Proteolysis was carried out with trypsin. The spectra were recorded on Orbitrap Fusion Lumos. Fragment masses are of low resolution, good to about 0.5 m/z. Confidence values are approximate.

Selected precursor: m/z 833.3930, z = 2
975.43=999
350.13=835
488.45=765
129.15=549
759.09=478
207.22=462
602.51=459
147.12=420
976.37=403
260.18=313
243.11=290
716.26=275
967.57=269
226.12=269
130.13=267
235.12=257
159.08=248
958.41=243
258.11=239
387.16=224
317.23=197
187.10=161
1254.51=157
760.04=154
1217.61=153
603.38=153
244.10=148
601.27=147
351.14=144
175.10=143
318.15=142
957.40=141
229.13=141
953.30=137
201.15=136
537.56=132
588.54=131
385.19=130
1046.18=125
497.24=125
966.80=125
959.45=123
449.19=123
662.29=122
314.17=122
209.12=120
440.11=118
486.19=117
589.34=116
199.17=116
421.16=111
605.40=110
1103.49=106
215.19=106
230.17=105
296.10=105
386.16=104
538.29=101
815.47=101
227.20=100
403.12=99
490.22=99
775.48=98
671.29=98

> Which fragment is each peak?
147.12  y_1 +K
260.18  y_2 +L
490.22  y_4 +DD
589.34  y_5 +V
975.43  y_9
488.45  y_9 2+
1103.49  y_10 +K
1217.61  y_11 +N
235.12  b_2 +SF
350.13  b_3 +D
449.19  b_4 +V
129.15  y_1-H2O
957.40  y_9-H2O
958.41  y_9-NH3
207.22  a_2
421.16  a_4
351.14  b_3 isotope
959.45  y_9-NH3 isotope
976.37  y_9 isotope

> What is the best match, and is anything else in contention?
SFDVNKPGCEVDDLK
Probability: 0.99

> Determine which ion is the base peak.
m/z 975.43 is labelled y_9, which refers to the last 9 residues (PGCEVDDLK), charge 1+.

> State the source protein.
Eukaryotic translation initiation factor 2 subunit 3B (EIF2S3B, Q2VIR3), residues 261 to 275 (shared; other genes: 1).

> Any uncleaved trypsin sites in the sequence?
There are none.